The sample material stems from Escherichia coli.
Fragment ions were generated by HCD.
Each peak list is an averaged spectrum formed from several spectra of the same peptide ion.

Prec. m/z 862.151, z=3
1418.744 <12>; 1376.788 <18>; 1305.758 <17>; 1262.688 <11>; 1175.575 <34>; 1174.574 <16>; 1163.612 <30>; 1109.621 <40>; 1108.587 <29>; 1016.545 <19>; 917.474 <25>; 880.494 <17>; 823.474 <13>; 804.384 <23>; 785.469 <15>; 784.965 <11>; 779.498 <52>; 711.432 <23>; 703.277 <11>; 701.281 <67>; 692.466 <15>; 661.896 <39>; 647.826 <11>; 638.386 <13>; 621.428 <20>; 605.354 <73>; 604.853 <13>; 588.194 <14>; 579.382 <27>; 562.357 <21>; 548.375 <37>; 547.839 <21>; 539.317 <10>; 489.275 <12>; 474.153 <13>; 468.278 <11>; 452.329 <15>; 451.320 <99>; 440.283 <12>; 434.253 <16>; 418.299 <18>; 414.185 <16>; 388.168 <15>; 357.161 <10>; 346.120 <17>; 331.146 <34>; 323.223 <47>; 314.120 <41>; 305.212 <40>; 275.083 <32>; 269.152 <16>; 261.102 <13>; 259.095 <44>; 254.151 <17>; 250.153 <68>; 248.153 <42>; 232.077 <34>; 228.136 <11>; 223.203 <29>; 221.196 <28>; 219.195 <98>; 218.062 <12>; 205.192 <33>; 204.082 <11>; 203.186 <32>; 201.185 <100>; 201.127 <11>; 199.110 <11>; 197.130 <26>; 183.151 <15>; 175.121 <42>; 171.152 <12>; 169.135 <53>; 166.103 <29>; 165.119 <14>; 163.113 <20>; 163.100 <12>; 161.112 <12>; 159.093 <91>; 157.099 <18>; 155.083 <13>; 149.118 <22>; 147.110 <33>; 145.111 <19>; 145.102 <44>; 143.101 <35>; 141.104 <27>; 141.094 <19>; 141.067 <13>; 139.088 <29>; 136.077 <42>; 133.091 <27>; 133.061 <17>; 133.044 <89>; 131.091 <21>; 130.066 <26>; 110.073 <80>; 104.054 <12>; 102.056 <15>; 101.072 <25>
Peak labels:
m/z 175.121: y1 +R
m/z 804.384: y6
m/z 917.474: y7 +I
m/z 1016.545: y8 +V
m/z 1163.612: y9 +F
m/z 1262.688: y10 +V
m/z 434.253: b1 +(itraq8)-E
m/z 547.839: b4 2+ +K(itraq8)LD
m/z 605.354: b5 2+ +N(deam)
m/z 661.896: b6 2+ +L
m/z 711.432: b7 2+ +V
m/z 784.965: b8 2+ +F
m/z 539.317: b4-NH3 2+
m/z 1305.758: b6-NH3
m/z 101.072: imm Q
m/z 102.056: imm E
m/z 133.044: imm C(cam)
m/z 305.212: intact tag
m/z 785.469: b8 2+ M+1
Sequence: (itraq8)-EK(itraq8)LDN(deam)LVFVINC(cam)NLQR (0.90)
Modified residues: an iTRAQ 8-plex tag on the N-terminus, an iTRAQ 8-plex tag on K2, deamidation on N5 and carbamidomethylation on C12 | Calculated mass: 2583.4304 Da | Protein match: Pyruvate dehydrogenase E1 component (aceE, P0AFG8)